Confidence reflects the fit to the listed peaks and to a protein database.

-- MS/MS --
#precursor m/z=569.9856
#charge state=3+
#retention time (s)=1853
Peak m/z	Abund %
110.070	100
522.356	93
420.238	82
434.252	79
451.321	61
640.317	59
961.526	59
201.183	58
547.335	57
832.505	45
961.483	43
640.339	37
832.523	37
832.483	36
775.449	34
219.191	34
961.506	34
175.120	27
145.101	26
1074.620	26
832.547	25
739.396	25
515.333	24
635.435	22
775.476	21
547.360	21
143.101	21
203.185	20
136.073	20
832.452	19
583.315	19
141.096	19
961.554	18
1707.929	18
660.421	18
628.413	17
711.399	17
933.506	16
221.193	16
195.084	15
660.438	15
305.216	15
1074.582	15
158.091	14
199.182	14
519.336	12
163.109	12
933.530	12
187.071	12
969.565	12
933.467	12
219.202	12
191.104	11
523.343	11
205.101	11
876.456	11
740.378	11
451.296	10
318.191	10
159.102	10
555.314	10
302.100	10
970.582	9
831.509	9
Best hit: (itraq8)-DYGVHGFIVQLR
Confidence: 99%
Chemical formula: C72[13C]7H122N21[15N]O20
Backbone bonds with an ion: 8 of 11
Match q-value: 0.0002
Precursor neutral mass: 1706.935 Da
Residues whose order the peaks leave open: Y2-G3, V9-L11
Ion assignments: 175.120: y1+; 515.333: y4+; 628.413: y5+; 775.476: y6+; 832.505: y7+; 969.565: y8+; 420.238: b1+; 640.317: b3+; 739.396: b4+; 876.456: b5+; 933.467: b6+; 158.091: y1-NH3+; 555.314: a2+; 711.399: a4+; 110.070: H immonium; 305.216: tag ion

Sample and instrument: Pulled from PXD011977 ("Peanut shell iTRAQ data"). The sample material stems from Arachis hypogaea. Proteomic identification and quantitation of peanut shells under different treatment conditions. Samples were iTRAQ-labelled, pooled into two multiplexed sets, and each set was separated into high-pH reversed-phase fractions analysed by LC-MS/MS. The protease used was trypsin. Spectra were acquired on TripleTOF 5600.